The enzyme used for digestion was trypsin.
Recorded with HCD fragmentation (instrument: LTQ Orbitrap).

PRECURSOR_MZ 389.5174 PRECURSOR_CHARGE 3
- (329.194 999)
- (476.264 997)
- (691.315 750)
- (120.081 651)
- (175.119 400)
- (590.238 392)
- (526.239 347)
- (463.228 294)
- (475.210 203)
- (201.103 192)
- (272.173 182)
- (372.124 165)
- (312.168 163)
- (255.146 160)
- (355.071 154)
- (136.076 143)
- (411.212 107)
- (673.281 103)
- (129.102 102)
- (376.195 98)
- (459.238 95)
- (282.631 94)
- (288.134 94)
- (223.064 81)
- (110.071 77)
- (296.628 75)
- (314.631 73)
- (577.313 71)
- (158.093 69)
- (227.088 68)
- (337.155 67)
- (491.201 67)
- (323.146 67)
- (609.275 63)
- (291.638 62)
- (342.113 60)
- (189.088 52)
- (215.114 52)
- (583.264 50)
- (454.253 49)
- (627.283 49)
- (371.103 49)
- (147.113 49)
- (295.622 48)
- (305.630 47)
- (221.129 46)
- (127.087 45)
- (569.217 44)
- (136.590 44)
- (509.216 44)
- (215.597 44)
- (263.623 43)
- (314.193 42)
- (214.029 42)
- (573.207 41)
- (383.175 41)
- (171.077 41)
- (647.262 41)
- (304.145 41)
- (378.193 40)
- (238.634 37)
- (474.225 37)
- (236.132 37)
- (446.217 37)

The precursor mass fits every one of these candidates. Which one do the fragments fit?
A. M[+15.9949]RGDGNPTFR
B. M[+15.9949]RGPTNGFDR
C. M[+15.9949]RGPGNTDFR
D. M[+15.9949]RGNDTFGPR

D. Ion types: b and y; matched: 3 for A, 3 for B, 2 for C and 11 for D.

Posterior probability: 99%
Peak assignments:
  120.081 imm. F
  136.590 y2^2
  158.093 y1-NH3
  175.119 y1
  238.634 y4^2
  255.146 y2-NH3
  272.173 y2
  295.622 b5^2
  304.145 b2
  312.168 y3-NH3
  329.194 y3
  411.212 b4-CH4SO
  459.238 y4-NH3
  475.210 b4
  476.264 y4
  526.239 b5-CH4SO
  573.207 b5-NH3
  577.313 y5
  590.238 b5
  627.283 b6-CH4SO
  673.281 b6-H2O